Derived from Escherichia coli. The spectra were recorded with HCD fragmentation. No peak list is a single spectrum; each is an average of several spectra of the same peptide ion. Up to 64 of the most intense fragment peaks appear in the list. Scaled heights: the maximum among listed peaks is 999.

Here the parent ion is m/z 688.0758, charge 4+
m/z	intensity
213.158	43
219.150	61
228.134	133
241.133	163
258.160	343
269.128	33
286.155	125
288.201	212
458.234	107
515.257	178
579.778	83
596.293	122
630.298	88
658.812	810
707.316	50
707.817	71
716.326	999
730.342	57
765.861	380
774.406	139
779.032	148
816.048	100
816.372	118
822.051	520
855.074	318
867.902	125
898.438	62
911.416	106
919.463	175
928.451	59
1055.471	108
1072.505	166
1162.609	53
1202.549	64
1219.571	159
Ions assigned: 458.234 -> y8^2+ | 515.257 -> y9^2+ +N | 579.778 -> y10^2+ +E | 630.298 -> y11^2+ +T | 658.812 -> y12^2+ +G | 716.326 -> y13^2+ +D | 765.861 -> y14^2+ +V | 867.902 -> y16^2+ +GF | 911.416 -> y17^2+ +S | 779.032 -> y21^3+ | 822.051 -> y22^3+ +E | 855.074 -> y23^3+ +V | 286.155 -> b2 +WV | 928.451 -> b7 | 1072.505 -> b9 +SG | 1219.571 -> b10 +F | 730.342 -> y6-NH3 | 898.438 -> y8-NH3 | 707.316 -> y13-H2O^2+ | 707.817 -> y13-NH3^2+ | 1055.471 -> b9-NH3 | 1202.549 -> b10-NH3 | 258.160 -> a2
Best match: WVEERDLSGFVDGTENPAGEETRR
Confidence: 99%
Calculated monoisotopic mass: 2748.2739 Da | Intensity explained: 79% | Cleavages seen: 13 of 23 | From protein: Dye-decolorizing peroxidase YfeX (yfeX, P76536) | Protein's organism: Escherichia coli | Residues whose order the peaks leave open: E4-L7, P17-R24